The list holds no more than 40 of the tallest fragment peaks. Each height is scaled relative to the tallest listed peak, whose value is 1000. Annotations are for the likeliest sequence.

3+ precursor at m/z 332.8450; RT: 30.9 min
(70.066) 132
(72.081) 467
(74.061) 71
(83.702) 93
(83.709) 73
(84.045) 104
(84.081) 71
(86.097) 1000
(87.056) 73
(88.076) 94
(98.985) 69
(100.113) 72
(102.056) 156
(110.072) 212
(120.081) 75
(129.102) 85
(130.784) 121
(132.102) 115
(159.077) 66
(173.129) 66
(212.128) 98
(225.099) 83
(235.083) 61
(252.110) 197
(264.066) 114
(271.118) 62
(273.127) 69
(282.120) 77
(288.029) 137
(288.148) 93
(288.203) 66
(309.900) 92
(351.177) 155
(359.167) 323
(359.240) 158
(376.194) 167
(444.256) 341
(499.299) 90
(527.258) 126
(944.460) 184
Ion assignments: {"72.081": "Imm-V", "74.061": "Imm-T", "84.045": "Imm-E-H2O", "86.097": "Imm-L/I", "87.056": "a1+", "102.056": "Imm-E", "110.072": "Imm-H", "132.102": "y1+", "159.077": "int GT", "235.083": "b2-NH3+", "252.110": "b2+", "288.203": "y2+", "351.177": "b3+", "359.240": "y3+", "499.299": "y5-H2O+"}
ID: NHVEGTARL
How sure: 99%
Modified residues: none; Error: -1.7 ppm; Share of listed intensity explained: 51%; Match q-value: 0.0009; Organism: Homo sapiens; Observed mass: 995.513 Da; Residues the ladder does not order: N1-H2, E4-T6

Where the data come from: The sample is from Homo sapiens. Conditions of this sample: material: lung tumor tissue; clinical group: non-small cell lung carcinoma; extract: MHC class I immunoprecipitation (W6/32), eluted peptides. Enzyme: none (no digestion step). Source instrument: orbitrap.